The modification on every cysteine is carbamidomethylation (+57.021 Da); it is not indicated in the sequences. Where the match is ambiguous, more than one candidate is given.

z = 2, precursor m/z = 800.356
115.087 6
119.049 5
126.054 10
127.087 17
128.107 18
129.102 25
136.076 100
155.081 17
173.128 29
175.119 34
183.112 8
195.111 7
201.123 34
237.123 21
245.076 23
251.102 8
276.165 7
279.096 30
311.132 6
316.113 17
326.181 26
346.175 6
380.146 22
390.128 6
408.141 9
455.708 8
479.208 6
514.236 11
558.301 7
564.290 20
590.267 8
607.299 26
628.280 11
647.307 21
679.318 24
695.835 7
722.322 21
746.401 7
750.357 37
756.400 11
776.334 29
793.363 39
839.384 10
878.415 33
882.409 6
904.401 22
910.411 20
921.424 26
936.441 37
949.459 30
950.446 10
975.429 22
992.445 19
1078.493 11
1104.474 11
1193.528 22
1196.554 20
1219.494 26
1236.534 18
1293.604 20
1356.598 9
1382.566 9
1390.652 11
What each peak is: 175.12 (y1 +R), 276.17 (y2 +T), 607.30 (y4 +CK(carb)), 722.32 (y5 +D), 793.36 (y6 +A), 921.42 (y7 +Q), 992.45 (y8 +A), 1236.53 (y10 +DE), 201.12 (b2 +VT), 479.21 (b4 +YD), 590.27 (y4-NH3), 776.33 (y6-NH3), 904.40 (y7-NH3), 975.43 (y8-NH3), 1104.47 (y9-NH3), 1219.49 (y10-NH3), 1382.57 (y11-NH3), 183.11 (b2-H2O), 346.18 (b3-H2O), 173.13 (a2), 245.08 (int(DE)), 251.10 (int(YD-CO)), 279.10 (int(YD)), 316.11 (int(DEA)), 380.15 (int(TYD)), 390.13 (int(YDE-H2O)), 408.14 (int(YDE)), 136.08 (immonium Y)
Ranked matches:
#1 VTYDEAQADCK(carb)TR (prob. 90%)
Modifications: carbamylation on K11 | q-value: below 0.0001 | Protein match: C-type lectin domain-containing protein (DPMN_159138, A0A9D4IMM0) | Protein's organism: Dreissena polymorpha | Measured neutral mass: 1598.697 Da

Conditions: Sample origin: Dreissena polymorpha. The study looks for immune proteins of the zebra mussel Dreissena polymorpha by exposing pooled hemolymph ex vivo for 4 h to the protozoan Cryptosporidium parvum or to RNA poly I:C (a virus mimic), against unexposed controls. Hemocytes and plasma were analysed separately by label-free shotgun proteomics, with five replicates per condition and compartment. The protease used was trypsin. The mass spectrometer was Q Exactive HF.